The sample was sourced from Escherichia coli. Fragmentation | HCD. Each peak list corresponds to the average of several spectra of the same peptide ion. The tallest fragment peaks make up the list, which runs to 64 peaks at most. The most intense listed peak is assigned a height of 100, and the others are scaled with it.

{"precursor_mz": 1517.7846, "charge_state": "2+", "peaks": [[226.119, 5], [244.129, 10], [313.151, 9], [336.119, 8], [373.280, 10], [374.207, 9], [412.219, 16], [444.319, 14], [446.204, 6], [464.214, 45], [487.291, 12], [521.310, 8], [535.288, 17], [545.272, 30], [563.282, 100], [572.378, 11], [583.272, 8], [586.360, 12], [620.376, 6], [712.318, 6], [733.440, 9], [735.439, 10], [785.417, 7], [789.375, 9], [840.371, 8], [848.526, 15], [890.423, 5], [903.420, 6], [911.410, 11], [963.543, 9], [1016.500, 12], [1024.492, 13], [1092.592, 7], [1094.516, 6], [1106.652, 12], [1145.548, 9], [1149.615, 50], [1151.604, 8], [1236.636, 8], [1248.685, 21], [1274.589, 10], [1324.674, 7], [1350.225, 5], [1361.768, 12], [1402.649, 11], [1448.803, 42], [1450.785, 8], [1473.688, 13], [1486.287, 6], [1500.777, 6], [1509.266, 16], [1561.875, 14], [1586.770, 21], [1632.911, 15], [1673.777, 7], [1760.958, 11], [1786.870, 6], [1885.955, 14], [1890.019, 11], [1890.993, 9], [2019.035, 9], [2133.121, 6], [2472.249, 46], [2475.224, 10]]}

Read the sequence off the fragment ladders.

Precursor: m/z 1517.7846; charge: 2+; neutral mass: 3033.555 Da.

y series, C-terminal residue first, counted from water plus a proton (19.018):
y? 373.280: +354.262 = a stretch that the mass alone does not identify
y? 444.319: +71.039 = A
y? 572.378: +128.059 = Q
y? 735.439: +163.061 = Y
y? 848.526: +113.087 = L/I
y? 963.543: +115.017 = D
y? 1092.592: +129.049 = E
y? 1149.615: +57.023 = G
y? 1248.685: +99.070 = V
y? 1361.768: +113.083 = L/I
y? 1448.803: +87.035 = S
y? 1561.875: +113.072 = L/I
y? 1632.911: +71.036 = A
y? 1760.958: +128.047 = Q
y? 1890.019: +129.061 = E
From the last y ion to the intact peptide (MH+): 1144.54 = a stretch that the mass alone does not identify

b ions, from the N-terminus, starting at a proton (1.007):
b? 336.119: +335.112 = a stretch that the mass alone does not identify
b? 464.214: +128.095 = K
b? 563.282: +99.068 = V
b? 789.375: +226.093 = a gap, perhaps E + P
b? 903.420: +114.045 = N
b? 1016.500: +113.080 = L/I
b? 1145.548: +129.048 = E
b? 1274.589: +129.041 = E
b? 1402.649: +128.060 = Q
b? 1473.688: +71.039 = A
b? 1586.770: +113.082 = L/I
b? 1786.870: +200.100 = a gap, perhaps L/I + S, or T + V
b? 1885.955: +99.085 = V

These singly charged ions give only part of the sequence: [335.112]KV[226.093]NLEEQALSLVGEDLYQA[354.262]. Each L may be isoleucine.

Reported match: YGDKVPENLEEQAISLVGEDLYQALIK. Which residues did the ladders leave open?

335.112 = YGD (calculated 335.112)
226.093 = PE (calculated 226.095)
354.262 = LIK (calculated 354.263)
Peptide mass: 3033.555 Da (calculated).

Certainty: secure
Fragment annotation:
244.129 → DK internal
336.119 → b3
373.280 → y3
444.319 → y4
446.204 → b4-H2O
464.214 → b4
535.288 → a5
545.272 → b5-H2O
563.282 → b5
572.378 → y5
583.272 → PENLE internal
712.318 → PENLEE internal
735.439 → y6
789.375 → b7
848.526 → y7
903.420 → b8
963.543 → y8
1016.500 → b9
1092.592 → y9
1145.548 → b10
1149.615 → y10
1236.636 → y22 2+
1248.685 → y11
1274.589 → b11
1350.225 → y24 2+
1361.768 → y12
1402.649 → b12
1448.803 → y13
1473.688 → b13
1509.266 → parent-NH3 2+
1561.875 → y14
1586.770 → b14
1632.911 → y15
1760.958 → y16
1786.870 → b16
1885.955 → b17
1890.019 → y17
1890.993 → y17 13C